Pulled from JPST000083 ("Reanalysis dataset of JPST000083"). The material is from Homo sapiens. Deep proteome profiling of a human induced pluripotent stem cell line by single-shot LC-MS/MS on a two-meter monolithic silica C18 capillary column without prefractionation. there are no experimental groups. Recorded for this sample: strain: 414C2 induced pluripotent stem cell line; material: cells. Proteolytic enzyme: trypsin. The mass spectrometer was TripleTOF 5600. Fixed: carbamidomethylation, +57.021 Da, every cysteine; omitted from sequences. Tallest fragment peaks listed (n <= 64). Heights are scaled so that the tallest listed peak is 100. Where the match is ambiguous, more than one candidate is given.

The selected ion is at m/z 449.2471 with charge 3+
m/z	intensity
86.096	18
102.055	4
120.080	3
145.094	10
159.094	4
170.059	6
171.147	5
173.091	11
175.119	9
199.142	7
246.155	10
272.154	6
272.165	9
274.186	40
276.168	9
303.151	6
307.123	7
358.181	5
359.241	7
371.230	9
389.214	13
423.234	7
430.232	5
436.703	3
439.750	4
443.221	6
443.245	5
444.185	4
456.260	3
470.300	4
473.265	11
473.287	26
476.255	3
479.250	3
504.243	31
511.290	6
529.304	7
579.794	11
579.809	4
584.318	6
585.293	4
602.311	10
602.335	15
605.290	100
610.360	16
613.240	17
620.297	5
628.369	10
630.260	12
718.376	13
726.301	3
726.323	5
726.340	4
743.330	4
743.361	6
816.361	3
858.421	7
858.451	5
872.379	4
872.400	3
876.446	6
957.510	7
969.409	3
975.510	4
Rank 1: TAVVVGTITDDVR, 0.99
Modifications: none | Molecular formula: C57H100N16O21 | Calculated monoisotopic mass: 1344.7249 Da | Cleavages seen: 10 of 12 | From protein: Large ribosomal subunit protein eL18 (RPL18, Q07020) | Protein's organism: Homo sapiens | Measured neutral mass: 1344.719 Da | Residues whose order the peaks leave open: T1-A2, G6-T7
Annotated peaks:
* 175.119 = y1
* 274.186 = y2
* 389.214 = y3
* 504.243 = y4
* 605.290 = y5
* 303.151 = y5^2+
* 718.376 = y6
* 876.446 = y8
* 975.510 = y9
* 173.091 = b2
* 272.165 = b3
* 371.230 = b4
* 470.300 = b5
* 628.369 = b7
* 858.421 = y8-H2O
* 479.250 = y9-H2O^2+
* 610.360 = b7-H2O
* 145.094 = a2
* 443.245 = parent-H2O^3+
* 86.096 = imm(L/I)